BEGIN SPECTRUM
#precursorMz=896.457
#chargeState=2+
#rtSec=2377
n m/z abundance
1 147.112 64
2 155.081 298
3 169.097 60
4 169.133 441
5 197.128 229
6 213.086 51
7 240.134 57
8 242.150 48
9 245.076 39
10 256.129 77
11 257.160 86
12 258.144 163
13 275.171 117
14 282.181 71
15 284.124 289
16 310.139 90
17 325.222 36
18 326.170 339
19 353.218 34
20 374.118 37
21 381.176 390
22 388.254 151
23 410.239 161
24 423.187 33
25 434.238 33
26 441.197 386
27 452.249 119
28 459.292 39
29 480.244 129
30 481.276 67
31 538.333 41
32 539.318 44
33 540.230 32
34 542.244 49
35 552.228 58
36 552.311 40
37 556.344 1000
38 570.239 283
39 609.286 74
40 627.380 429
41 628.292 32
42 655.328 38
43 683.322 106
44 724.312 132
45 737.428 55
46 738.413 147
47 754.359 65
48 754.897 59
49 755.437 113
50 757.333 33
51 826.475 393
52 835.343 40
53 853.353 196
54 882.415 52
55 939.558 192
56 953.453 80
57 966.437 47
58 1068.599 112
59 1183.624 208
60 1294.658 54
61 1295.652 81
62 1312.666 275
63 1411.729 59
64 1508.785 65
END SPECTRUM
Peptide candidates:
* [+26.0157]-AGEPVEDELAQAPALQK, 0.90
PTMs: an acetaldehyde adduct on the N-terminus; Calculated monoisotopic mass: 1790.9050 Da; Explained intensity: 90%; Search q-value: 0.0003; Stretches of unproven order: A1-G2
Assigned peaks: [(147.112, "y1"), (275.171, "y2"), (388.254, "y3"), (459.292, "y4"), (556.344, "y5"), (627.380, "y6"), (755.437, "y7"), (826.475, "y8"), (939.558, "y9"), (1068.599, "y10"), (1183.624, "y11"), (1312.666, "y12"), (1411.729, "y13"), (1508.785, "y14"), (754.897, "y14^2"), (155.081, "b2"), (284.124, "b3"), (381.176, "b4"), (480.244, "b5"), (609.286, "b6"), (724.312, "b7"), (853.353, "b8"), (966.437, "b9"), (257.160, "y2-18"), (258.144, "y2-17"), (539.318, "y5-17"), (738.413, "y7-17"), (1294.658, "y12-18"), (1295.652, "y12-17"), (835.343, "b8-18"), (256.129, "a3"), (452.249, "a5"), (169.097, "internal AP"), (169.133, "internal PV-28"), (197.128, "internal PV"), (240.134, "internal APA"), (242.150, "internal LQ"), (245.076, "internal ED"), (282.181, "internal PAL"), (326.170, "internal EPV"), (353.218, "internal APAL"), (374.118, "internal EDE"), (410.239, "internal PALQ"), (441.197, "internal PVED"), (570.239, "internal PVEDE"), (683.322, "internal PVEDEL")]

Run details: The specimen is from Flavobacterium johnsoniae UW101. Recorded for this sample: strain: UW101; extract: SDS-PAGE gel bands, trypsin digest. The enzyme used for digestion was trypsin. Recorded on Orbitrap Fusion Lumos.